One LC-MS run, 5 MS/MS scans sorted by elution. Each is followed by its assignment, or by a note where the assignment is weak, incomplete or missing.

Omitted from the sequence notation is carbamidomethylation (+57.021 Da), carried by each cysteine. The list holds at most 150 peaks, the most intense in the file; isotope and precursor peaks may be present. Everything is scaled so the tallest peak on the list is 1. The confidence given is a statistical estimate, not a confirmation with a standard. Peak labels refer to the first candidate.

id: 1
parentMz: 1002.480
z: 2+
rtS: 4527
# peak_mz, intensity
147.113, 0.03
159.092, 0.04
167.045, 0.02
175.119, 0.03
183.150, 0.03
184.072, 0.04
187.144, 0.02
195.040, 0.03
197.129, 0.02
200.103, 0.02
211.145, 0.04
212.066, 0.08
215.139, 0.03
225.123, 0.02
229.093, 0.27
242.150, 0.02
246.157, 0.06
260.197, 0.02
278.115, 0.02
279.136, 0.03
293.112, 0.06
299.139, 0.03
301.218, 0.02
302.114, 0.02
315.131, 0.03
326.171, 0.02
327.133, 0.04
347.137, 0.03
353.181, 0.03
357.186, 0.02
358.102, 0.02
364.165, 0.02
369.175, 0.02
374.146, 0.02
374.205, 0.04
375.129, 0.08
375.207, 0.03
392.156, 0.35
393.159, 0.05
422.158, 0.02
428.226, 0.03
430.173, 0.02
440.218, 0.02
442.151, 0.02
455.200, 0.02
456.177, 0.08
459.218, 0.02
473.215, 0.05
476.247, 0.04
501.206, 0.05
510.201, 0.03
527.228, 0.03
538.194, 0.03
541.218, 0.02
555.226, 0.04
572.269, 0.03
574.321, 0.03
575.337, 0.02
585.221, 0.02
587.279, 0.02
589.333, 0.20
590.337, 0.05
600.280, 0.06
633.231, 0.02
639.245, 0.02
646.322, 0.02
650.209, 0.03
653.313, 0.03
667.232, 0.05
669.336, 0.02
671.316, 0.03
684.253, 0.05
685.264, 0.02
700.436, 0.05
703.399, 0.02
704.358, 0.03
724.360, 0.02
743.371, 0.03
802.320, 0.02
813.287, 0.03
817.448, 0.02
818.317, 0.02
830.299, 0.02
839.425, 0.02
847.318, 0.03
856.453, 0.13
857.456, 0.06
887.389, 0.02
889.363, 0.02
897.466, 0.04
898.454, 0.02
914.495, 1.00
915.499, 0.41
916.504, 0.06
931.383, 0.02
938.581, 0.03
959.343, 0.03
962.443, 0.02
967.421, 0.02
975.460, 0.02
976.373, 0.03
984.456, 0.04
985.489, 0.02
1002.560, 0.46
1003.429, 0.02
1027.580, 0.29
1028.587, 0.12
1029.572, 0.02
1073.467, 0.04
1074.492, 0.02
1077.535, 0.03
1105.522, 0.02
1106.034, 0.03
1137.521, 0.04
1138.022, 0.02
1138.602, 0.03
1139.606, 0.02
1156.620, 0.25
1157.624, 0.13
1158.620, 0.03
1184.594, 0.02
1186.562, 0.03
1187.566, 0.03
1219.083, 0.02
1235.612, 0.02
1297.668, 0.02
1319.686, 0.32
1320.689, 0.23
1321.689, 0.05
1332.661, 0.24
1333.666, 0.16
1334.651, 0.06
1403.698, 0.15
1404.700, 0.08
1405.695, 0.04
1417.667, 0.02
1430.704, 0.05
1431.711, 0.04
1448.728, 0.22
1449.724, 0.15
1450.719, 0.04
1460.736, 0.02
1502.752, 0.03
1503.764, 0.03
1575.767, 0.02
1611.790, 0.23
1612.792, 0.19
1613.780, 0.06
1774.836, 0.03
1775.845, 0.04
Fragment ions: 914.50 = y8; 915.50 = y8 isotope; 392.16 = b3; 1319.69 = y11; 1027.58 = y9; 229.09 = b2; 1156.62 = y10; 1320.69 = y11 isotope; 1611.79 = y13; 1448.73 = y12; 589.33 = y5; 1612.79 = y13 isotope; 1449.72 = y12 isotope; 1157.62 = y10 isotope; 1028.59 = y9 isotope; 212.07 = b2-NH3; 456.18 = int YYE; 375.13 = b3-NH3; 293.11 = int YE; 246.16 = y2; 916.50 = y8 2nd isotope; 590.34 = y5 isotope; 1321.69 = y11 2nd isotope; 667.23 = b5-NH3; 393.16 = b3 isotope; 1430.70 = y12-H2O; 555.23 = b4; 327.13 = int YY; 1450.72 = y12 2nd isotope; 897.47 = y8-NH3; 1431.71 = y12-H2O isotope; 476.25 = y4; 211.15 = int IP; 959.34 = b7-NH3; 538.19 = b4-NH3; 175.12 = y1; 704.36 = y6; 1138.60 = y10-H2O; 527.23 = a4; 976.37 = b7; 847.32 = b6; 1158.62 = y10 2nd isotope; 183.15 = int IP-CO; 215.14 = int LT; 299.14 = int YY-CO; 830.30 = b6-NH3; 364.17 = a3; 197.13 = int LT-H2O; 817.45 = y7; 585.22 = int YEYE; 1139.61 = y10-H2O isotope; 326.17 = int PLD; 357.19 = y3-H2O; 187.14 = int LT-CO; 459.22 = y4-NH3; 278.12 = int NY; 374.15 = b3-H2O; 422.16 = int EYE
Candidates, best first: {"NNYYEYEIPLDLTEAR picked at isotope +1": "confident"}
Chemical formula: C90H131N21O31
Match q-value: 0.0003
Protein: Gliding motility protein SprA N-terminal domain-containing protein (PBR_1757, D8DYD6)
Location: 1384-1399
Observed mass: 2002.945 Da (M+1 peak)

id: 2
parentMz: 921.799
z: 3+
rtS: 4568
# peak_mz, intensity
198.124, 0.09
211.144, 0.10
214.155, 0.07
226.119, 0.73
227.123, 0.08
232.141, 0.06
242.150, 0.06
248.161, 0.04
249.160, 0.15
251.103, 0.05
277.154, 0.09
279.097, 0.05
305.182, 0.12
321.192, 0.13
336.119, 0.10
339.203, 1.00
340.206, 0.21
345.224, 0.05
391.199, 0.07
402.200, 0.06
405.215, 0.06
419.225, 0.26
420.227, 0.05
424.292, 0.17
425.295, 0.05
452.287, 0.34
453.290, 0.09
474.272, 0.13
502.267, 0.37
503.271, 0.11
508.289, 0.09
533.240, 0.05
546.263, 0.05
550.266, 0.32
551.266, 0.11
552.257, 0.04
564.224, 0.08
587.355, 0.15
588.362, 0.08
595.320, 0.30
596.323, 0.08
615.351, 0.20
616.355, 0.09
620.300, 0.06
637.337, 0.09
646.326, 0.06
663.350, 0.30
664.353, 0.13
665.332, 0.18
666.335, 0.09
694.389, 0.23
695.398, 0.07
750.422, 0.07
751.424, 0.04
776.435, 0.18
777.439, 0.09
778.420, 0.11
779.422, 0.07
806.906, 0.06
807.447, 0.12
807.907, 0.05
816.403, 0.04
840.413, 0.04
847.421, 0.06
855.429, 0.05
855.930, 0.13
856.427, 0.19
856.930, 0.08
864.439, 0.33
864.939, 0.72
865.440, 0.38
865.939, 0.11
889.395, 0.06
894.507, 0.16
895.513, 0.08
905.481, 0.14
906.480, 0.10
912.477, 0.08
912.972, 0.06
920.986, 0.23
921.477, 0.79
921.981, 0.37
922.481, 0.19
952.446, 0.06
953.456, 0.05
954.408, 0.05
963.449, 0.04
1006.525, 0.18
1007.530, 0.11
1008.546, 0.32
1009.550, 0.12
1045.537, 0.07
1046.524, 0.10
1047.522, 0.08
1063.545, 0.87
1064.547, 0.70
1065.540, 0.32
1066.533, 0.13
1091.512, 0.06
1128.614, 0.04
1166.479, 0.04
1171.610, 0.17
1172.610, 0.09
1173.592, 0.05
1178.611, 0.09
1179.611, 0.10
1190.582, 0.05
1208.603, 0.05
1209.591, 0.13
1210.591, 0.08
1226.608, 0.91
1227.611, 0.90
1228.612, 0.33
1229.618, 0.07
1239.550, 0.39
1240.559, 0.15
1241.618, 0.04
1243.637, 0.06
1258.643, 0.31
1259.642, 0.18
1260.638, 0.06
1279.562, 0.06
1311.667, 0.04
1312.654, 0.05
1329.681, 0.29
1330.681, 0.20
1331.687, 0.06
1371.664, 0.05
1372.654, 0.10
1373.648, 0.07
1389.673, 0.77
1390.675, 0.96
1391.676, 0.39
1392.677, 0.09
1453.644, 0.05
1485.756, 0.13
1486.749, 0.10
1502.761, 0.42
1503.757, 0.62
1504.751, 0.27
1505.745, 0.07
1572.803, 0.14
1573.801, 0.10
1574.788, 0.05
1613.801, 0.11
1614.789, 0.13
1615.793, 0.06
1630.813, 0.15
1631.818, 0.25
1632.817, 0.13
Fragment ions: 1008.55 = y9; 1258.64 = y11; 595.32 = y5; 1329.68 = y12; 694.39 = y6; 1330.68 = y12 isotope; 1259.64 = y11 isotope; 1171.61 = y10; 894.51 = y8; 249.16 = a2; 1572.80 = y15; 1009.55 = y9 isotope; 1573.80 = y15 isotope; 1172.61 = y10 isotope; 508.29 = y4; 277.15 = b2; 596.32 = y5 isotope; 895.51 = y8 isotope; 695.40 = y6 isotope; 391.20 = b3; 1091.51 = b10; 620.30 = b6; 1331.69 = y12 2nd isotope; 1260.64 = y11 2nd isotope; 232.14 = y2; 1190.58 = b11; 345.22 = y3; 1312.65 = y12-NH3; 1241.62 = y11-NH3; 963.45 = b9; 1311.67 = y12-H2O
Candidates, best first: {"YINAGTTNQQVSGVASYNSLVSYLGR picked at isotope +1": "confident"}
Chemical formula: C120H188N34O41
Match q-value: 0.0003
Protein: TonB-dependent receptor (PBR_0283, D8DV04)
Location: 534-559
Observed mass: 2762.375 Da (M+1 peak)

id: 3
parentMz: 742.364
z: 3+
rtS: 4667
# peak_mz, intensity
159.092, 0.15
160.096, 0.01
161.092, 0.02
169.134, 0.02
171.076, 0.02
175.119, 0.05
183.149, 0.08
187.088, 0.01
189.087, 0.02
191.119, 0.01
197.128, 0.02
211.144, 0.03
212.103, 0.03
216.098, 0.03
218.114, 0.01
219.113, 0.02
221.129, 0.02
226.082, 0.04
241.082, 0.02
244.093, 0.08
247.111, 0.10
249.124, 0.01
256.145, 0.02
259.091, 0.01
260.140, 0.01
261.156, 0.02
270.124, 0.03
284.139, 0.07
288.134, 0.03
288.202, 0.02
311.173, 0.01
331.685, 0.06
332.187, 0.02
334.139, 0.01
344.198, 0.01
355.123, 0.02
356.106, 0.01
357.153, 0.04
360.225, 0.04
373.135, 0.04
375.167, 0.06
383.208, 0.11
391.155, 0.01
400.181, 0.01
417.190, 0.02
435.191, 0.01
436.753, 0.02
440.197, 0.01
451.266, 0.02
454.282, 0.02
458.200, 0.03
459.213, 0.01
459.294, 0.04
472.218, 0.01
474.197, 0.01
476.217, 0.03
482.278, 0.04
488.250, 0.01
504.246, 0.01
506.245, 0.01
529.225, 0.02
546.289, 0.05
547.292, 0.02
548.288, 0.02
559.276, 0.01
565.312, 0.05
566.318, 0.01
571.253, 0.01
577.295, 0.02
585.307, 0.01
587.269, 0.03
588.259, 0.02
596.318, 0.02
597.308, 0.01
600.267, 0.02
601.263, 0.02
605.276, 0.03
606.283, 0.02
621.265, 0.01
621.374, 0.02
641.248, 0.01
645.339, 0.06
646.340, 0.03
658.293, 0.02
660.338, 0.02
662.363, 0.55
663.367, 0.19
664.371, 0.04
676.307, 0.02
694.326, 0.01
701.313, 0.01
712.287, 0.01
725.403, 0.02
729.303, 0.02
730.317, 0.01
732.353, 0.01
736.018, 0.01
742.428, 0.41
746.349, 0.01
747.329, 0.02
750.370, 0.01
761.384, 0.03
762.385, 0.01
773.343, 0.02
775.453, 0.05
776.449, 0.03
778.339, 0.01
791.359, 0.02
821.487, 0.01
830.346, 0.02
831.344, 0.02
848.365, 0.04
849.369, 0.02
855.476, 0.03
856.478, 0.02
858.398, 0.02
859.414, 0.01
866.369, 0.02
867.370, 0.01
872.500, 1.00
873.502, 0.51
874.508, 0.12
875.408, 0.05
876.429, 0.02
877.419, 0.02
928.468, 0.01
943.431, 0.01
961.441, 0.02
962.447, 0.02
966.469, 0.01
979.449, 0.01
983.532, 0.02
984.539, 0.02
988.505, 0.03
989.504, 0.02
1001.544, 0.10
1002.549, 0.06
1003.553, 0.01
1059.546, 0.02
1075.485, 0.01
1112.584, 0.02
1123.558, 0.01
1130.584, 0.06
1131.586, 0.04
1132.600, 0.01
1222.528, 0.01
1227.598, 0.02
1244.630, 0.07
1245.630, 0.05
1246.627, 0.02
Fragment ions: 872.50 = y7; 662.36 = y5; 873.50 = y7 isotope; 663.37 = y5 isotope; 159.09 = imm W; 874.51 = y7 2nd isotope; 1001.54 = y8; 183.15 = int PL-CO; 244.09 = int NE; 1244.63 = y10; 1130.58 = y9; 1002.55 = y8 isotope; 331.69 = y5++; 645.34 = y5-NH3; 375.17 = b3; 775.45 = y6; 1245.63 = y10 isotope; 565.31 = y4; 175.12 = y1; 1131.59 = y9 isotope; 373.14 = int NEE; 357.15 = b3-H2O; 664.37 = y5 2nd isotope; 848.37 = b8-H2O; 226.08 = int NE-H2O; 458.20 = b4-H2O; 605.28 = b5-H2O; 288.13 = int TW; 211.14 = int PL; 776.45 = y6 isotope; 855.48 = y7-NH3; 646.34 = y5-NH3 isotope; 476.22 = b4; 216.10 = int NE-CO; 212.10 = int PN; 270.12 = int TW-H2O; 983.53 = y8-H2O; 189.09 = b2; 451.27 = y3; 332.19 = y5++ isotope; 866.37 = b8; 288.20 = y2; 241.08 = int EE-H2O; 961.44 = b9-H2O; 676.31 = b6-H2O; 984.54 = y8-H2O isotope; 849.37 = b8-H2O isotope; 548.29 = y4-NH3; 1246.63 = y10 2nd isotope; 171.08 = b2-H2O; 856.48 = y7-NH3 isotope; 436.75 = y7++; 606.28 = b5-H2O isotope; 219.11 = int FA; 221.13 = int TF-CO; 1227.60 = y10-NH3; 962.45 = b9-H2O isotope; 161.09 = a2; 355.12 = int NEE-H2O; 1112.58 = y9-H2O; 585.31 = int PLPNY; 435.19 = int TFAD; 488.25 = int LPNY; 260.14 = int TW-CO; 1003.55 = y8 2nd isotope; 400.18 = int DGIN; 979.45 = b9; 249.12 = int TF; 1222.53 = b11; 160.10 = imm W isotope; 259.09 = int EE; 867.37 = b8 isotope; 334.14 = int FAD; 694.33 = b6; 566.32 = y4 isotope; 1075.49 = b10-H2O; 191.12 = int FA-CO
Candidates, best first: {"STWTFADGINEEPLPNYIR picked at isotope +2": "confident"}
Chemical formula: C101H147N25O32
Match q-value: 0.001
Protein: TonB-dependent siderophore receptor (PBR_0438, D8DUF8)
Location: 656-674
Observed mass: 2224.070 Da (M+2 peak)

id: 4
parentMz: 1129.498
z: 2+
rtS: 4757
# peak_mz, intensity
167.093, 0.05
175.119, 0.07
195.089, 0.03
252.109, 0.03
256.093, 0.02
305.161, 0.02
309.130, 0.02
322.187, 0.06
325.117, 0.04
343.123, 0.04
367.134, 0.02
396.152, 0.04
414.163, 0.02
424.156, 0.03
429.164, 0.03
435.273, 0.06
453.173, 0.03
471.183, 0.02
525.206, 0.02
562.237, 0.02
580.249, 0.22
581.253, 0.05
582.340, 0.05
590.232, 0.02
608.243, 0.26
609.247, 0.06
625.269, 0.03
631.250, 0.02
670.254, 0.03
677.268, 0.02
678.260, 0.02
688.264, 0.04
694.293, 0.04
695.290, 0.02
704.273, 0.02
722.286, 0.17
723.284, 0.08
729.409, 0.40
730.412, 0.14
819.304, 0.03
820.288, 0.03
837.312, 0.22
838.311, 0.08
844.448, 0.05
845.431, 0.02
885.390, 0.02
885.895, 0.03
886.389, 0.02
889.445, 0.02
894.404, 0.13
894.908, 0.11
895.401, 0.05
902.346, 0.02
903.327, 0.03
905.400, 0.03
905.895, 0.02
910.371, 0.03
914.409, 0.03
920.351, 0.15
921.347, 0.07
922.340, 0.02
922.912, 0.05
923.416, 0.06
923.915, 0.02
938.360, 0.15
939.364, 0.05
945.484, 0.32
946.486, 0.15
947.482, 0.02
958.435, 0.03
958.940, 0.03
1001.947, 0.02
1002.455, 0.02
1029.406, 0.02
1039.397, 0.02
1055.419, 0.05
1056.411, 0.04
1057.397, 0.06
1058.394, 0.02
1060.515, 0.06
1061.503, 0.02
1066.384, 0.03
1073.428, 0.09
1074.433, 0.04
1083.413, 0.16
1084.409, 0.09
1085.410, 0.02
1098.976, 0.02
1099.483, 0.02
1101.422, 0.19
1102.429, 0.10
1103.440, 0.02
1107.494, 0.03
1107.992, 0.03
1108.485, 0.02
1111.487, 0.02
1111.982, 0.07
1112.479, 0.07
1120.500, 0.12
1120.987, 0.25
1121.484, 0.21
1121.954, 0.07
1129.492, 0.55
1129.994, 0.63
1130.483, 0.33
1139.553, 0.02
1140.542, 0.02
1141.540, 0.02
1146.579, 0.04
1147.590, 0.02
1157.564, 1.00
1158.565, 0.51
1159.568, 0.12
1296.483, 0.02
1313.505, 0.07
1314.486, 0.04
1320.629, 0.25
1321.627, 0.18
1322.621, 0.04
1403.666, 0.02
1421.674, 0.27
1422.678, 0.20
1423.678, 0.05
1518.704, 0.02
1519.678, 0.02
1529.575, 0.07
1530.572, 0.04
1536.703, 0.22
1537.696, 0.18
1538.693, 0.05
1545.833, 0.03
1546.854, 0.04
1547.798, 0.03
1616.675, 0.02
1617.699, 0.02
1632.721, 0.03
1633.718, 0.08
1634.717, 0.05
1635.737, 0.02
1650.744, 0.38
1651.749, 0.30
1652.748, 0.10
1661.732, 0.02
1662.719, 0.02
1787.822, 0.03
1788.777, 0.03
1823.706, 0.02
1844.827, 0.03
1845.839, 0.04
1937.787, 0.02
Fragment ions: 1157.56 = y9; 1129.99 = precursor++ isotope; 1129.49 = precursor++; 1158.57 = y9 isotope; 729.41 = y5; 1650.74 = y13; 945.48 = y7; 1651.75 = y13 isotope; 1421.67 = y11; 608.24 = b7; 1320.63 = y10; 1120.99 = precursor-NH3++; 837.31 = b9; 1536.70 = y12; 580.25 = a7; 1121.48 = precursor-NH3++ isotope; 1422.68 = y11 isotope; 1101.42 = b11; 1537.70 = y12 isotope; 1321.63 = y10 isotope; 722.29 = b8; 1083.41 = b11-H2O; 920.35 = b10-H2O; 938.36 = b10; 946.49 = y7 isotope; 730.41 = y5 isotope; 894.40 = y14++; 1159.57 = y9 2nd isotope; 894.91 = y14++ isotope; 1652.75 = y13 2nd isotope; 1102.43 = b11 isotope; 1073.43 = a11; 1084.41 = b11-H2O isotope; 723.28 = b8 isotope; 838.31 = b9 isotope; 1633.72 = y13-NH3; 175.12 = y1; 1313.51 = b13; 1529.58 = b15; 921.35 = b10-H2O isotope; 1060.52 = y8; 923.42 = y15++ isotope; 609.25 = b7 isotope; 322.19 = y2; 435.27 = y3; 922.91 = y15++; 582.34 = y4; 939.36 = b10 isotope; 1423.68 = y11 2nd isotope; 581.25 = a7 isotope; 1634.72 = y13-NH3 isotope; 1538.69 = y12 2nd isotope; 167.09 = int GH-CO; 1530.57 = b15 isotope; 325.12 = b4-H2O; 396.15 = b5-H2O; 1074.43 = a11 isotope; 1322.62 = y10 2nd isotope; 1845.84 = y15 isotope; 694.29 = a8; 343.12 = b4; 195.09 = int GH; 958.44 = y16++; 424.16 = int GHND; 429.16 = int PDTD; 819.30 = b9-H2O; 958.94 = y16++ isotope; 910.37 = a10; 1844.83 = y15; 252.11 = int HN; 1632.72 = y13-H2O; 914.41 = y15-NH3++; 820.29 = b9-NH3; 453.17 = b6-H2O; 885.90 = y14-NH3++; 1002.46 = y17++ isotope; 1823.71 = b17; 305.16 = y2-NH3; 1103.44 = b11 2nd isotope; 1519.68 = y12-NH3; 1085.41 = b11-H2O 2nd isotope; 695.29 = a8 isotope; 1140.54 = y9-NH3; 414.16 = b5; 367.13 = int HND; 471.18 = b6; 886.39 = y14-NH3++ isotope; 1518.70 = y12-H2O; 923.92 = y15++ 2nd isotope; 1141.54 = y9-NH3 isotope; 1001.95 = y17++; 309.13 = int GHN; 1139.55 = y9-H2O; 1296.48 = b13-NH3; 704.27 = b8-H2O; 1403.67 = y11-H2O; 590.23 = b7-H2O; 256.09 = b3; 947.48 = y7 2nd isotope
Candidates, best first: {"T[Dehydrated]DGSAGHNDTYPDTDFFLFR": "tentative", "TD[Dehydrated]GSAGHNDTYPDTDFFLFR": "tentative"}
Positional isomers that this scan does not fully resolve.
Protein: Outer membrane protein (PBR_0331, D8DXY2)
Location: 402-421
Observed mass: 2256.981 Da

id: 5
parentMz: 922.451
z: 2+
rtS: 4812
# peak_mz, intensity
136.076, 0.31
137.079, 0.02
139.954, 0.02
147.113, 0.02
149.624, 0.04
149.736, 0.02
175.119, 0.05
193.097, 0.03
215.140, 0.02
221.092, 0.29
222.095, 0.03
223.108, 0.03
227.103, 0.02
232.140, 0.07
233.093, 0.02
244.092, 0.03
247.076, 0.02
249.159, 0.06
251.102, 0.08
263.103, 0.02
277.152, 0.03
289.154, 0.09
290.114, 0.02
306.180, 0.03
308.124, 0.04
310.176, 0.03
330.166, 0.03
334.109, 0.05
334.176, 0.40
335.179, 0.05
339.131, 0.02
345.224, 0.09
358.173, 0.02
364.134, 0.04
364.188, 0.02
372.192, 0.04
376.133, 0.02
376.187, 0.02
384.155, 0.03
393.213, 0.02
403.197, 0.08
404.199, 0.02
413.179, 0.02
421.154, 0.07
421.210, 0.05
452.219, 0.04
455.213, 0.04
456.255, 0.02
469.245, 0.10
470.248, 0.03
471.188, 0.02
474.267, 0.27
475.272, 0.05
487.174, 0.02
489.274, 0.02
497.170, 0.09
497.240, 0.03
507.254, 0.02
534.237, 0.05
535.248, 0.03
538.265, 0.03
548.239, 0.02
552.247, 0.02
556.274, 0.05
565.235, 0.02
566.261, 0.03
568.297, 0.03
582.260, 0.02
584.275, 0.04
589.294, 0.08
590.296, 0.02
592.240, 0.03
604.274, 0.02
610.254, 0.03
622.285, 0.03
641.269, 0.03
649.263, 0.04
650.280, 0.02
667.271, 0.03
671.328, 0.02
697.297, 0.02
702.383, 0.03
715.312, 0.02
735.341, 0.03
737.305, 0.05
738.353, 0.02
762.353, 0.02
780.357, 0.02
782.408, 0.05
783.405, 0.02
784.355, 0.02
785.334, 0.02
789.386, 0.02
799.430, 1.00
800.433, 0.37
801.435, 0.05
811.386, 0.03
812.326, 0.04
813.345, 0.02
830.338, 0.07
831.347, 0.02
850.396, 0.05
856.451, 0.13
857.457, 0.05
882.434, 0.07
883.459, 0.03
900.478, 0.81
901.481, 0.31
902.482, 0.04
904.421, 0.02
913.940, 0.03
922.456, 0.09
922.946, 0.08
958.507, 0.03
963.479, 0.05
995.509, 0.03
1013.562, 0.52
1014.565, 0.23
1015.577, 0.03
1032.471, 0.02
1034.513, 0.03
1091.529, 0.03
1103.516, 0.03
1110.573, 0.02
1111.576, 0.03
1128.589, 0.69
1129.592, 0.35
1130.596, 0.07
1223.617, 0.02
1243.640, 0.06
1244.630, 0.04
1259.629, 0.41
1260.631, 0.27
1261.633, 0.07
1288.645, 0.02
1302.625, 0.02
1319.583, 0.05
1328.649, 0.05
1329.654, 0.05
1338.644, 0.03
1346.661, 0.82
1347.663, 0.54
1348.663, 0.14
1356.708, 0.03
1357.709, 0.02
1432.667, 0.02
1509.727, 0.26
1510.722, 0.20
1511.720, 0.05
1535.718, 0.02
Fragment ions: 799.43 = y7; 1346.66 = y12; 900.48 = y8; 1128.59 = y10; 1347.66 = y12 isotope; 1013.56 = y9; 1259.63 = y11; 334.18 = b3; 800.43 = y7 isotope; 1129.59 = y10 isotope; 901.48 = y8 isotope; 136.08 = imm Y; 221.09 = b2; 1260.63 = y11 isotope; 474.27 = y4; 1509.73 = y13; 1014.57 = y9 isotope; 1510.72 = y13 isotope; 1348.66 = y12 2nd isotope; 469.25 = a4; 497.17 = int YSMD; 345.22 = y3; 251.10 = int YS; 589.29 = y5; 1130.60 = y10 2nd isotope; 232.14 = y2; 830.34 = b7; 1261.63 = y11 2nd isotope; 249.16 = int LY-CO; 175.12 = y1; 1511.72 = y13 2nd isotope; 335.18 = b3 isotope; 475.27 = y4 isotope; 556.27 = a5; 1328.65 = y12-H2O; 334.11 = int SMD; 782.41 = y7-NH3; 801.44 = y7 2nd isotope; 421.21 = int GLYS; 1329.65 = y12-H2O isotope; 812.33 = b7-H2O; 902.48 = y8 2nd isotope; 584.28 = b5; 455.21 = int PLDE; 702.38 = y6; 1111.58 = y10-H2O isotope; 566.26 = b5-H2O; 1015.58 = y9 2nd isotope; 277.15 = int LY; 568.30 = int PLDEI; 497.24 = b4; 223.11 = int YS-CO; 330.17 = int DIT; 222.10 = b2 isotope; 883.46 = y8-NH3; 306.18 = a3; 193.10 = a2; 470.25 = a4 isotope; 697.30 = b6-H2O; 364.19 = int LYS; 215.14 = int IT; 456.26 = y4-H2O; 247.08 = int MD; 233.09 = int YS-H2O; 783.41 = y7-NH3 isotope; 590.30 = y5 isotope; 1110.57 = y10-H2O; 137.08 = imm Y isotope; 831.35 = b7 isotope; 715.31 = b6
Candidates, best first: {"YGLYSMDITPLDEIGR picked at isotope +1": "confident"}
Chemical formula: C82H127N19O27S
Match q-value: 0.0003
Protein: TonB-dependent receptor (PBR_1565, D8DU05)
Location: 480-495
Observed mass: 1842.887 Da (M+1 peak)

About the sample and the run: Organism of origin: Segatella baroniae B14. Prevotella bryantii B14 was grown anaerobically with or without monensin (ethanol vehicle control) and sampled over 72 h for label-free proteomics. The design compares monensin-treated and control cultures across time points, with triplicate cultures. Sample details: strain: B14; material: cells; medium: M2-B. Cleaved with trypsin. Instrument and fragmentation method: Q Exactive HF, HCD.